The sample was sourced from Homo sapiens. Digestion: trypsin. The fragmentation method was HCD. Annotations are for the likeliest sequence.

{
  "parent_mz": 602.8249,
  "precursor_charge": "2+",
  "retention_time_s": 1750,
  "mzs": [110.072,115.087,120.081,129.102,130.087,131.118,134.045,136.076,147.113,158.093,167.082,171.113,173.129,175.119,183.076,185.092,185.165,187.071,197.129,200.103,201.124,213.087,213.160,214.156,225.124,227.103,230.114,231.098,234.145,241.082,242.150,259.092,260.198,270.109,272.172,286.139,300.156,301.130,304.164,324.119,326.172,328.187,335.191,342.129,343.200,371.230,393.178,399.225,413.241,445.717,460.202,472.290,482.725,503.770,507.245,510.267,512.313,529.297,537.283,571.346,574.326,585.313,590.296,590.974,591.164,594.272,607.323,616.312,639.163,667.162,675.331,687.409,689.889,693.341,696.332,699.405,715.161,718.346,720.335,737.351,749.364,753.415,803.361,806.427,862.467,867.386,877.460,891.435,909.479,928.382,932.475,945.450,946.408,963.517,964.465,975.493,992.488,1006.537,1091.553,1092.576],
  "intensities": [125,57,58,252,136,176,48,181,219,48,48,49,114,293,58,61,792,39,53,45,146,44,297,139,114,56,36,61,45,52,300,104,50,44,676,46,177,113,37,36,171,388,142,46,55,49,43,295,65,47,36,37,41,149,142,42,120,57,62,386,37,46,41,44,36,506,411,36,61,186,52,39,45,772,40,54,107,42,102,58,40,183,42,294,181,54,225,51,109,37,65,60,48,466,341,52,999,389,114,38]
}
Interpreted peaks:
147.113	y1 +K
234.145	y2 +S
335.191	y3 +T
507.245	y5 +GD
594.272	y6 +S
693.341	y7 +V
806.427	y8 +I
877.460	y9 +A
992.488	y10 +D
1091.553	y11 +V
213.160	b2 +LV
328.187	b3 +D
399.225	b4 +A
512.313	b5 +I
129.102	y1-18
130.087	y1-17
675.331	y7-18
537.283	y11-18^2
185.165	a2
371.230	a4
286.139	internal VDA
300.156	internal DAI
Best match: LVDAIVSGDTSK (confidence 0.99)
PTMs: none; Elemental formula: C51H89N13O20; Calculated monoisotopic mass: 1203.6347 Da; Precursor mass error: +0.5 ppm; Bonds covered: 10 of 11; Species: Homo sapiens; Stretches of unproven order: G8-D9